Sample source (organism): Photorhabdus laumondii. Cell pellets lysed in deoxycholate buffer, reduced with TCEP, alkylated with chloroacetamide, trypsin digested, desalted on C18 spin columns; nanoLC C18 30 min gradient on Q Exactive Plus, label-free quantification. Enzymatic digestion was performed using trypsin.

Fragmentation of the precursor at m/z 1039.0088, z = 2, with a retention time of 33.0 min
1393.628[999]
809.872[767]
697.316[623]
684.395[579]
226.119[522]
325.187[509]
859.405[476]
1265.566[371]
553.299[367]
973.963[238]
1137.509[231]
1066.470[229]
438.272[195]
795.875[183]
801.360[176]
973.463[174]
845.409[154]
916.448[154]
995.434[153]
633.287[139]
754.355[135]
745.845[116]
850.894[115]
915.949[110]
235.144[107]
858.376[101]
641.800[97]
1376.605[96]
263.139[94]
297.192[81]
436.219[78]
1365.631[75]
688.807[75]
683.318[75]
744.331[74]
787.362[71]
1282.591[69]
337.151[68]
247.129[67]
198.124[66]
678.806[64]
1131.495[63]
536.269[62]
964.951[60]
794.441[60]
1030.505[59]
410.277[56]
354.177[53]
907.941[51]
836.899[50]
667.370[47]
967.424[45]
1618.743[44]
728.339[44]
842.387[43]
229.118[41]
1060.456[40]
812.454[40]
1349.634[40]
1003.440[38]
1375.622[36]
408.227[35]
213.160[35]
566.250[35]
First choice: VYAGSEHNHAAQQPQVLDI
Chance of being right: 99%
Lower-ranked matches: -
Elemental formula: C90H137N27O30
Monoisotopic mass: 2076.0025 Da
Mass error: +0.3 ppm
Explained intensity: 84%
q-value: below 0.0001
Source protein: Large ribosomal subunit protein uL13 (rplM, Q7N078)
Protein's organism: Photorhabdus laumondii
Neutral mass: 2076.003 Da
Order not shown by the fragments: V1-Y2, A3-H7
Fragment assignments: int(QP-CO) 198.124, int(VL) 213.160, int(QP) 226.119, y2-H2O 229.118, a2 235.144, y2 247.129, b2 263.139, int(PQV) 325.187, int(QQP) 354.177, int(PQVL) 438.272, int(PQVLD) 553.299, b12^2 633.287, y6 684.395, b13-NH3^2 688.807, b13^2 697.316, b7 744.331, b14^2 745.845, y7-H2O 794.441, b15-NH3^2 801.360, b15^2 809.872, y7 812.454, b16-NH3^2 850.894, b8 858.376, b16^2 859.405, y17^2 907.941, b17^2 915.949, b17^2+i 916.448, b18-NH3^2 964.951, b18^2 973.463, b18^2+i 973.963, b9 995.434, precursor-NH3^2 1030.505, b10 1066.470, b11 1137.509, b12 1265.566, a13 1365.631, b13-H2O 1375.622, b13-NH3 1376.605, b13 1393.628, b15 1618.743